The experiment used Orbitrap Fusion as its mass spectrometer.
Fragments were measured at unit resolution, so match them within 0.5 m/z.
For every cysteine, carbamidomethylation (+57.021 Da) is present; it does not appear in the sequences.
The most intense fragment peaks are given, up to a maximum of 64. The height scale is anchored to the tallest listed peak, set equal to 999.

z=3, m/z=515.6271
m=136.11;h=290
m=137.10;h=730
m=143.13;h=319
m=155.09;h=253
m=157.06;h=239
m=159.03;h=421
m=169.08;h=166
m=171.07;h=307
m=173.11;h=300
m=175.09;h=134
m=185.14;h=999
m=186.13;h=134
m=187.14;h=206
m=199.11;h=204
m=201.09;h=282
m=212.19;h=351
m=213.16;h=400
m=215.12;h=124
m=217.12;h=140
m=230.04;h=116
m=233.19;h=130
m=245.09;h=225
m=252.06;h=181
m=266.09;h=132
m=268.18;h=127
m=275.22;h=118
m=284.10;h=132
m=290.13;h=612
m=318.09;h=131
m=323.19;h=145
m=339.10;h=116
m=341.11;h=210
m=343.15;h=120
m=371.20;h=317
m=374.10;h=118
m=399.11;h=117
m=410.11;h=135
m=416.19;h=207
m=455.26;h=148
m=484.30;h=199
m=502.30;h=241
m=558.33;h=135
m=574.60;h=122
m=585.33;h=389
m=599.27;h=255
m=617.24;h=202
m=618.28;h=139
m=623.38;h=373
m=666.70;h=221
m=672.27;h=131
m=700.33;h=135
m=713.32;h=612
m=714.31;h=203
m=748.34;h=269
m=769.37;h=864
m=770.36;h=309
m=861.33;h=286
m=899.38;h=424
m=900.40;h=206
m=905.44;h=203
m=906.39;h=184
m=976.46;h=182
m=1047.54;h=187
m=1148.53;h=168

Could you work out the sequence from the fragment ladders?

A precursor at m/z 515.6271 with charge 3+ means a neutral mass of 1543.859 Da.

Reading from the C-terminal end, the y series starts at water plus a proton (19.018):
y(n) 155.09: +136.07 = an open gap
y(n) 212.19: +57.10 = G
y(n) 341.11: +128.92 = E
y(n) 585.33: +244.22 = a gap that may be D + E, or F + P, or L/I + M, or M(+15.99) + P (this step gives no order)
y(n) 672.27: +86.94 = S
y(n) 769.37: +97.10 = P
y(n) 905.44: +136.07 = an open gap
y(n) 976.46: +71.02 = A
y(n) 1047.54: +71.08 = A
y(n) 1148.53: +100.99 = T
How far from the last y ion to MH+? 396.34 = an open gap

Partial sequence: {396.34}TAA{136.07}PS{244.22}EG{136.07}.

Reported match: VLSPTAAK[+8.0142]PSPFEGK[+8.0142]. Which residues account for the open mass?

VLSP weighs 396.237, for the gap of 396.34.
K[+8.0142] weighs 136.109, for the gap of 136.07.
PF weighs 244.121, for the gap of 244.22.
K[+8.0142] weighs 136.109, for the gap of 136.07.
Its calculated mass is 1543.858 Da, and the precursor gives 1543.859.

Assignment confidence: almost certain
Marked peaks: 137.10 -> y(1)-H2O; 155.09 -> y(1); 171.07 -> y(3)^2; 185.14 -> a(2); 212.19 -> y(2); 213.16 -> b(2); 323.19 -> y(3)-H2O; 341.11 -> y(3); 416.19 -> y(12)^3; 585.33 -> y(5); 623.38 -> y(12)^2; 672.27 -> y(6); 769.37 -> y(7); 770.36 -> y(7) M+1; 905.44 -> y(8); 976.46 -> y(9); 1047.54 -> y(10); 1148.53 -> y(11)